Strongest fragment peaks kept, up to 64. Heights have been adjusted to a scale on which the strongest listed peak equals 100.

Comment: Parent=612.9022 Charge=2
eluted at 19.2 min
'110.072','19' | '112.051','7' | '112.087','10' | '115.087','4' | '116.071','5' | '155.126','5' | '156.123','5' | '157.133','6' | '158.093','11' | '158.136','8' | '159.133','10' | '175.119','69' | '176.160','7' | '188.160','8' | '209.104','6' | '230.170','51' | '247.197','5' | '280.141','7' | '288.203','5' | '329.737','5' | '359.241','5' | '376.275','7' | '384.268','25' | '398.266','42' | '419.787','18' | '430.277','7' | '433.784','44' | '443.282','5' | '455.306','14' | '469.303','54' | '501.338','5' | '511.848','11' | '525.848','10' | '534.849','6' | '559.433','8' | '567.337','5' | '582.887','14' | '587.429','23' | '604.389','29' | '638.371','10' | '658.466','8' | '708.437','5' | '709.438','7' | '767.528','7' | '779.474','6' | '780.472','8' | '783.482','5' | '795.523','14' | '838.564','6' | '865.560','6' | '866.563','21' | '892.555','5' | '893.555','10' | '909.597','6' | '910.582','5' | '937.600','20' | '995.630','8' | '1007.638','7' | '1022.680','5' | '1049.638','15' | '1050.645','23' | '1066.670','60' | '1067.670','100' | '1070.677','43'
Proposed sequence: [+229.1629]-K[+229.1629]AHAAIR, very strong
Molecular formula: C49[13C]8H99N15[15N]2O12 | Monoisotopic mass: 1223.7868 Da | Precursor error: +2.5 ppm | Share of listed intensity explained: 45% | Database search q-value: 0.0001 | From protein: Large ribosomal subunit protein uL18 (Rpl5, P47962) | Measured neutral mass: 1223.790 Da
Peak labels:
110.072: imm(H)
112.087: imm(R-NH3)
158.093: y1-NH3
175.119: y1
230.170: whole tag
280.141: internal-AHA
288.203: y2
359.241: y3
430.277: y4
433.784: b4++
469.303: b5++
525.848: b6++
559.433: a1
567.337: y5
587.429: b1
604.389: precursor-NH3++
638.371: y6
658.466: b2
767.528: a3
795.523: b3
838.564: a4
866.563: b4
937.600: b5

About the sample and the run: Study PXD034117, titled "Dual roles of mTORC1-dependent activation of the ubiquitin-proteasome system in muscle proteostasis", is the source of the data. Origin (species): Mus musculus. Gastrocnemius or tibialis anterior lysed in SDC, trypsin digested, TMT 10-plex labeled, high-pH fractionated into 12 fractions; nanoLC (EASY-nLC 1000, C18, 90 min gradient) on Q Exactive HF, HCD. The sample: material: skeletal muscle. Protease used: trypsin. The instrument was Q Exactive HF.